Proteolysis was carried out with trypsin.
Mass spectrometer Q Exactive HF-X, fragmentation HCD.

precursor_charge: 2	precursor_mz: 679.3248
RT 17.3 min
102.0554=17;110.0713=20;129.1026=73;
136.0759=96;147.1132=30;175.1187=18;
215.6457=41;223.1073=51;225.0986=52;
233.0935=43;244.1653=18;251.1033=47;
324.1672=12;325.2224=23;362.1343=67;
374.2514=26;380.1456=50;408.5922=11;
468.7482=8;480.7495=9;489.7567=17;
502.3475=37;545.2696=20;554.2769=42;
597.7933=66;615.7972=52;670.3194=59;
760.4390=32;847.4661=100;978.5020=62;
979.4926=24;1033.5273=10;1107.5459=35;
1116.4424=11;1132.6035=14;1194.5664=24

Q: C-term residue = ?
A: Lysine [K].

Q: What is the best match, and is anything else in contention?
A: YSEMSEEKRAK
Conf.: very strong

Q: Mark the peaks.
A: 847.47 y7 | 136.08 imm Y | 129.10 y1-H2O | 362.13 b3-H2O | 597.79 y10++ | 978.50 y8 | 670.32 prec-H2O++ | 223.11 a2 | 380.15 b3 | 251.10 b2 | 233.09 b2-H2O | 554.28 y9++ | 502.35 y4 | 1107.55 y9 | 760.44 y6 | 147.11 y1 | 374.25 y3 | 545.27 y9-H2O++ | 489.76 y8++ | 102.06 imm E | 480.75 y8-H2O++